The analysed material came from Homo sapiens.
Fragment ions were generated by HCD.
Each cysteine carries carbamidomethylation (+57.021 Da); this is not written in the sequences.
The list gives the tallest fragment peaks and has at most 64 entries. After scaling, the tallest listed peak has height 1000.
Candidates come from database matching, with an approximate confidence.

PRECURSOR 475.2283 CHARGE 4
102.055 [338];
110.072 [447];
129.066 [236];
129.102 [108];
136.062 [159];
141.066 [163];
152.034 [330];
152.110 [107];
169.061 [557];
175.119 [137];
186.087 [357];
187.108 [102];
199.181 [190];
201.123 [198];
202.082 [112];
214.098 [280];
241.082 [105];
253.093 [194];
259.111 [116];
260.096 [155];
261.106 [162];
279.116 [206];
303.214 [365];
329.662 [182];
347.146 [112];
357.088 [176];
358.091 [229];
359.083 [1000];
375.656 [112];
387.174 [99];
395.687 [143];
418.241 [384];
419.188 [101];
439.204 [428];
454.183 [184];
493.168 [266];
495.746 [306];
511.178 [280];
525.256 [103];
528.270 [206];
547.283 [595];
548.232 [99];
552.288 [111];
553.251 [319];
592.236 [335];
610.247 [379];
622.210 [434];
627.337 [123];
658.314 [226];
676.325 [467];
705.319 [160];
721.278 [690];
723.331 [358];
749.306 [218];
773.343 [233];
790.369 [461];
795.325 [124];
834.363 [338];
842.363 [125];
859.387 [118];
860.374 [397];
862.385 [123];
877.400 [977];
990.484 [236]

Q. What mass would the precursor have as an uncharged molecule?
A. A neutral mass of 1896.884 Da follows from (m/z − 1.00728) × 4.

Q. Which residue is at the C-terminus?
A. K (lysine).

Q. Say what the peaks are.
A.
303.214: y2 +RK
152.110: y2++
418.241: y3 +D
547.283: y4 +E
676.325: y5 +E
790.369: y6 +N
395.687: y6++
877.400: y7 +S
439.204: y7++
990.484: y8 +L
495.746: y8++
552.288: y9++ +L
186.087: b2 +GQ
795.325: b7
129.102: y1-H2O
658.314: y5-H2O
329.662: y5-H2O++
773.343: y6-NH3
387.174: y6-NH3++
859.387: y7-H2O
860.374: y7-NH3
169.061: b2-NH3
201.123: LS internal
202.082: SN internal
253.093: HD internal
511.178: EEHD internal
102.055: imm(E)
110.072: imm(H)

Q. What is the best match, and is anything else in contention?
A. GQEEHDVLLSNEEDRK
Posterior probability: 99%

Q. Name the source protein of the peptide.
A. Testin (TES, Q9UGI8), residues 47 to 62.

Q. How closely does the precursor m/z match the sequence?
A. Using the theoretical m/z of 475.2276, one obtains an error of +1.4 ppm.

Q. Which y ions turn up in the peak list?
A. y2, y3, y4, y5, y6, y7, y8 and y9.